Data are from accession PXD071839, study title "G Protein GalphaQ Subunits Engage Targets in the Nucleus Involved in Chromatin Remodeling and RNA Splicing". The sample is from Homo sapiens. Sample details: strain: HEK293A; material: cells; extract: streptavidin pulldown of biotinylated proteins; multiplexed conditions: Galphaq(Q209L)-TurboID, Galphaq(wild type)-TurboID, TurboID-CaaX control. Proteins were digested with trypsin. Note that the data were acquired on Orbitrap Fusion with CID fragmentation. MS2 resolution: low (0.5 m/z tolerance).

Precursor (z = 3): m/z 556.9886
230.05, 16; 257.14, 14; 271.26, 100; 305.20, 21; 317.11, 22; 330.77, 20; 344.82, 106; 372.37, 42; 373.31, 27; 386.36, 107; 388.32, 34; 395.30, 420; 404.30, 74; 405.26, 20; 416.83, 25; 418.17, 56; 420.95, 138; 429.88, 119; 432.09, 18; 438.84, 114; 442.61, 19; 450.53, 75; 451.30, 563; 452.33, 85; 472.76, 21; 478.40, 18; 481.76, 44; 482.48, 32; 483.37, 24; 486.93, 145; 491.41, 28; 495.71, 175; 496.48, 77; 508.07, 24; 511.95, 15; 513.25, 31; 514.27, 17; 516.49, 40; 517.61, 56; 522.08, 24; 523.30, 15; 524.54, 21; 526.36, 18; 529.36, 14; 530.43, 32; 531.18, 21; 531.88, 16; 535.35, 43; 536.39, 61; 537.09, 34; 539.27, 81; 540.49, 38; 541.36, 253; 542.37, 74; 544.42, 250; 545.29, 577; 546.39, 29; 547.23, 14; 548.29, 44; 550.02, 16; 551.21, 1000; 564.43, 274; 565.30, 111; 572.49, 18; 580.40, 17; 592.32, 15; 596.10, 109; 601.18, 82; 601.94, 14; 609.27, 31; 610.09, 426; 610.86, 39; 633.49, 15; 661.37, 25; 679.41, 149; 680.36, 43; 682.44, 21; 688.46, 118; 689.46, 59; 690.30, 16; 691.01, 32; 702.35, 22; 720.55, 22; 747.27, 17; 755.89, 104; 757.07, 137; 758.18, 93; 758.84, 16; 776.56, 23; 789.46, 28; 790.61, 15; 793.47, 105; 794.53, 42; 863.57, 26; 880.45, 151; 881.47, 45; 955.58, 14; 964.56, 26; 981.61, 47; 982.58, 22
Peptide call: (tmtpro)-VHFTSNDLK(tmtpro) (99%)
Mods: a TMTpro tag on the N-terminus and a TMTpro tag on K9; Chemical formula: C63[13C]14H123N15[15N]4O21; Precursor error: -3.1 ppm; Share of listed intensity explained: 64%; Backbone bonds with an ion: 8 of 8; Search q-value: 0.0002; Precursor neutral mass: 1667.944 Da; Order taken from the database: none
Peak assignments: 271.26 [b2++], 344.82 [b3++], 386.36 [b4-H2O++], 395.30 [b4++], 404.30 [b1], 405.26 [b1 isotope], 429.88 [b5-H2O++], 438.84 [b5++], 451.30 [y1], 452.33 [y1 isotope], 486.93 [b6-H2O++], 491.41 [y6++], 495.71 [b6++], 541.36 [b2], 542.37 [b2 isotope], 544.42 [b7-H2O++], 551.21 [p-H2O+++], 564.43 [y2], 565.30 [y2 isotope], 610.09 [b8++], 661.37 [y3-H2O], 679.41 [y3], 680.36 [y3 isotope], 688.46 [b3], 689.46 [b3 isotope], 789.46 [b4], 790.61 [b4 isotope], 793.47 [y4], 794.53 [y4 isotope], 880.45 [y5], 881.47 [y5 isotope], 981.61 [y6], 982.58 [y6 isotope]